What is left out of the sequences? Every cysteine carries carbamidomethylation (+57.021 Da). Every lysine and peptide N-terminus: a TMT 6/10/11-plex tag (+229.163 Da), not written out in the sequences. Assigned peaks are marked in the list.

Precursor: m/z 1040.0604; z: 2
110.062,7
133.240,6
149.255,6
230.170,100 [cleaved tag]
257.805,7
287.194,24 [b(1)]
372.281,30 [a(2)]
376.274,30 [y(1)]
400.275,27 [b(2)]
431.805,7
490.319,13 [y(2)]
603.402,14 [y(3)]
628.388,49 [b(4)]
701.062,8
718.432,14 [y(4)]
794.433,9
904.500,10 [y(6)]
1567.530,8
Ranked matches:
1. GLLDQNGFTADDINK: very strong
Modifications: only the fixed ones
Monoisotopic mass: 2078.1050 Da
Precursor mass error: +0.6 ppm
Bonds covered: 8 of 14
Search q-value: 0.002
Species: Homo sapiens
Observed mass: 2078.106 Da

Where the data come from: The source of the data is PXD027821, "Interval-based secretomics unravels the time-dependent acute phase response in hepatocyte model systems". Sample organism: Homo sapiens. The sample: material: secretome (cell culture supernatant). Digestion enzyme: trypsin. The instrument was Q Exactive.